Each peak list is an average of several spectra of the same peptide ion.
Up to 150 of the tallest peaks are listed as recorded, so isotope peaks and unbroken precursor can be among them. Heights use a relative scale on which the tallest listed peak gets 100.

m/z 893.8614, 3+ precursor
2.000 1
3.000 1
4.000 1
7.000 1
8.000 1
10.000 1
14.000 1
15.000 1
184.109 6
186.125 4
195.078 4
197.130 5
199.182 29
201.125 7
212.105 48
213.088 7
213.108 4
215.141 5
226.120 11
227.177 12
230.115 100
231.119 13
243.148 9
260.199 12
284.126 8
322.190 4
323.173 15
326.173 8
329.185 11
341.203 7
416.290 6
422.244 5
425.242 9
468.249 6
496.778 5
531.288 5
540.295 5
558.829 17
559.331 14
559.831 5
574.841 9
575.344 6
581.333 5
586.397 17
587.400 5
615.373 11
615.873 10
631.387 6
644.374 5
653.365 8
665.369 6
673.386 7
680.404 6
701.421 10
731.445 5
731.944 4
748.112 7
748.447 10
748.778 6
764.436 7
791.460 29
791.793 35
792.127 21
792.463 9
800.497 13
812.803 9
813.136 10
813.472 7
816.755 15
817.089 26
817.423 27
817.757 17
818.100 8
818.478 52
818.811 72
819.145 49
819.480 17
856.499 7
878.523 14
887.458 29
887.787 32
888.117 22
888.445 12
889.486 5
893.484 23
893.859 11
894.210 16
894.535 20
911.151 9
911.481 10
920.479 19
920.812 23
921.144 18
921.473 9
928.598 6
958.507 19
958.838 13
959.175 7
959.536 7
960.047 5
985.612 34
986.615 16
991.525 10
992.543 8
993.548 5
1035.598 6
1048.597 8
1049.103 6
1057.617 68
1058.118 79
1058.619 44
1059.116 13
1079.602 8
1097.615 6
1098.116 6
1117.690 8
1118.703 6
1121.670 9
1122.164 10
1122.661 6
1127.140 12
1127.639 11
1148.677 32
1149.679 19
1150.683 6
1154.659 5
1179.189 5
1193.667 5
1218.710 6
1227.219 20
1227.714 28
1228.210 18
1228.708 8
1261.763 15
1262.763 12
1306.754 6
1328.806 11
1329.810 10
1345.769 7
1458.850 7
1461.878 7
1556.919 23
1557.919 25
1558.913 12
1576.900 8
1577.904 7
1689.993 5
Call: LLPNKPVEVIDSLLYGKVDGLGVLK
Confidence: confident, 99%
Modifications: none
Calculated monoisotopic mass: 2678.5622 Da
Bond coverage: 15 of 24
Species: Escherichia coli
Order not fixed by the main ion series: P3-N4, P6-V9, S12-L13, G20-L21, G22-V23, L24-K25
Fragment annotation: 199.182 = a(2)+; 227.177 = b(2)+; 260.199 = y(2)+; 326.173 = int(PVE); 416.290 = y(4)+; 425.242 = int(PVEV); 574.841 = y(11)++; 575.344 = y(11)++ 13C; 586.397 = y(6)+; 587.400 = y(6)+ 13C; 631.387 = y(12)++; 644.374 = b(12)-H2O++; 665.369 = int(PNKPVE); 701.421 = y(7)+; 731.445 = y(14)++; 731.944 = y(14)++ 13C; 800.497 = y(8)+; 818.478 = y(23)+++; 818.811 = y(23)+++ 13C; 819.145 = y(23)+++ 13C2; 819.480 = y(23)+++ 13C3; 893.859 = prec+++; 928.598 = y(9)+; 985.612 = y(10)+; 986.615 = y(10)+ 13C; 1048.597 = y(20)-H2O++; 1049.103 = y(20)-H2O++ 13C; 1057.617 = y(20)++; 1058.118 = y(20)++ 13C; 1058.619 = y(20)++ 13C2; 1059.116 = y(20)++ 13C3; 1121.670 = y(21)++; 1122.164 = y(21)++ 13C; 1122.661 = y(21)++ 13C2; 1148.677 = y(11)+; 1149.679 = y(11)+ 13C; 1150.683 = y(11)+ 13C2; 1218.710 = b(11)+; 1227.219 = y(23)++; 1227.714 = y(23)++ 13C; 1228.210 = y(23)++ 13C2; 1228.708 = y(23)++ 13C3; 1261.763 = y(12)+; 1262.763 = y(12)+ 13C; 1461.878 = y(14)+; 1576.900 = y(15)+; 1577.904 = y(15)+ 13C; 1689.993 = y(16)+

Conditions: The sample was taken from Escherichia coli. Fragmentation | HCD.